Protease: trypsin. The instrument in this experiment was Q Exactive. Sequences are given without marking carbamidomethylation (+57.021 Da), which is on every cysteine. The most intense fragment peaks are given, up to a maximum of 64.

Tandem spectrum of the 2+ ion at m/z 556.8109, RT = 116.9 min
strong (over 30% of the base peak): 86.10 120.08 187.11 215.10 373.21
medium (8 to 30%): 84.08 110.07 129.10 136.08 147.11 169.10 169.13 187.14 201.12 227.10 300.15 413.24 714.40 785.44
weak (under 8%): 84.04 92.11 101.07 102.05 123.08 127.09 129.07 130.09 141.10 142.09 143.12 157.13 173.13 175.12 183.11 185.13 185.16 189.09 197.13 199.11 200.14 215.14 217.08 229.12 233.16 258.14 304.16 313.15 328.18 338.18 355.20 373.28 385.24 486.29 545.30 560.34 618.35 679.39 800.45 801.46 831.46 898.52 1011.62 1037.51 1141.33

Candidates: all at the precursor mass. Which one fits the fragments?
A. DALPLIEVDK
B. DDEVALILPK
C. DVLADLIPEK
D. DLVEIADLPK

It is C, DVLADLIPEK.

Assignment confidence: very strong, 99%
Ions assigned: {"y1": 147.11, "y3": 373.21, "y4": 486.29, "y6": 714.40, "y7": 785.44, "y8": 898.52, "b2": 215.10, "b3": 328.18, "y1-H2O": 129.10, "y1-NH3": 130.09, "y2-H2O": 258.14, "y3-H2O": 355.20, "a2": 187.11, "internal-LA-CO": 157.13, "internal-LA": 185.13, "internal-PE-CO": 199.11, "internal-DL-CO": 201.12, "internal-PE": 227.10, "internal-DL": 229.12, "internal-LAD": 300.15, "internal-LADL": 413.24, "immonium E-H2O": 84.04, "immonium K-NH3": 84.08, "immonium L/I": 86.10, "immonium E": 102.05}